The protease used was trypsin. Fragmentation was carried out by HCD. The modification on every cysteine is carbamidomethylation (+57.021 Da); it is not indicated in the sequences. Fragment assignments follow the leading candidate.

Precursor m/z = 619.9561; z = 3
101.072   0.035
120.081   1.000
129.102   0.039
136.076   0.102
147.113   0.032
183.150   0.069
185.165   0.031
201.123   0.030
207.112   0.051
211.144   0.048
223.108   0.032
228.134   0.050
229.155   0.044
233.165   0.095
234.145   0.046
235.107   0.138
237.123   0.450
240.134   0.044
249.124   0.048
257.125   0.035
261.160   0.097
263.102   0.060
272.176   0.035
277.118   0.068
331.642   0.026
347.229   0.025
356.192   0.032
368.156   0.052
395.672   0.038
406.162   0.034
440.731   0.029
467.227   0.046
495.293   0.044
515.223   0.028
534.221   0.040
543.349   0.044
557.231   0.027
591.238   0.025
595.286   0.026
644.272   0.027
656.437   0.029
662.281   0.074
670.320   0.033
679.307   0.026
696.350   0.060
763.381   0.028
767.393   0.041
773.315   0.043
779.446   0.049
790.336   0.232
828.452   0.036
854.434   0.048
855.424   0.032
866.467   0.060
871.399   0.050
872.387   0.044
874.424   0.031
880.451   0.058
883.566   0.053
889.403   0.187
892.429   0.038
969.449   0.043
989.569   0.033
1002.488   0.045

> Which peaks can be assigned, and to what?
m/z 147.113: y1 +K
m/z 234.145: y2 +S
m/z 347.229: y3 +I
m/z 696.350: y6 +SDF
m/z 767.393: y7 +A
m/z 854.434: y8 +S
m/z 969.449: y9 +D
m/z 263.102: b2 +DF
m/z 790.336: b7
m/z 889.403: b8 +V
m/z 129.102: y1-H2O
m/z 644.272: b6-NH3
m/z 773.315: b7-NH3
m/z 871.399: b8-H2O
m/z 872.387: b8-NH3
m/z 235.107: a2
m/z 201.123: int. IS
m/z 228.134: int. LN
m/z 233.165: int. FL-CO
m/z 261.160: int. FL
m/z 120.081: immonium F

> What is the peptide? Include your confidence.
* DFLNNGEVDSASDFISK (prob. 99%)

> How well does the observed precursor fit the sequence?
Error in ppm: +2.0 (calculated m/z 619.9549).

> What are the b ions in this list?
b2, b7 and b8.

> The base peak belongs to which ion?
m/z 120.081 is identified as immonium F, representing the immonium ion of phenylalanine.

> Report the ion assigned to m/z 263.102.
m/z 263.102 is identified as b2, representing the first 2 residues (DF), charge 1+.